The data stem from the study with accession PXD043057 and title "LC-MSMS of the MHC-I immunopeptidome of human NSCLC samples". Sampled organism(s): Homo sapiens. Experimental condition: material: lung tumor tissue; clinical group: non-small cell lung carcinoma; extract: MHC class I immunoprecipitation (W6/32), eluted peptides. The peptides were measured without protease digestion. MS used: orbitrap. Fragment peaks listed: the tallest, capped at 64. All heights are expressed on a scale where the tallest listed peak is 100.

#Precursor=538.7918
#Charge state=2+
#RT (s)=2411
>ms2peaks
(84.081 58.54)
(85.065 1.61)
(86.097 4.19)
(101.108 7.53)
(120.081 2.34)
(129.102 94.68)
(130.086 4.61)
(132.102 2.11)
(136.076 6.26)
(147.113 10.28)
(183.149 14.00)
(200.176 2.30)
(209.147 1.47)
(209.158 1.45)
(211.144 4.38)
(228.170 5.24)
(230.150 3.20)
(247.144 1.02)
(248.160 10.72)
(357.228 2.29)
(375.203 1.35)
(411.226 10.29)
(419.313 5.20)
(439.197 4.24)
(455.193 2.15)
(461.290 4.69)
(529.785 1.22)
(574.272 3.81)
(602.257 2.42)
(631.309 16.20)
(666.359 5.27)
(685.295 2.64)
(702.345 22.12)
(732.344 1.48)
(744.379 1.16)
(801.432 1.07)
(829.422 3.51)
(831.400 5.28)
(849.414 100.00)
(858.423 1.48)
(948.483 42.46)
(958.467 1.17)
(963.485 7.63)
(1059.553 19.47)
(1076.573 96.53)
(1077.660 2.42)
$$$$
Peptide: KVFAGYYTK
Posterior probability: 0.99
Precursor mass error: -1.1 ppm | Intensity explained: 87% | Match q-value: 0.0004 | Residues the ladder does not order: G5-Y6
Peaks accounted for: 84.081 is imm. K-17; 101.108 is a1; 120.081 is imm. F; 129.102 is y1-18; 130.086 is y1-17; 136.076 is imm. Y; 147.113 is y1; 200.176 is a2; 211.144 is b2-17; 228.170 is b2; 230.150 is y2-18; 247.144 is int VF; 248.160 is y2; 357.228 is b3-18; 375.203 is int VFAG; 411.226 is y3; 439.197 is int FAGY; 455.193 is int AGYY; 529.785 is prec-18^2+; 631.309 is y5; 666.359 is b6; 702.345 is y6; 801.432 is a7; 829.422 is b7; 831.400 is y7-18; 849.414 is y7; 948.483 is y8; 1076.573 is prec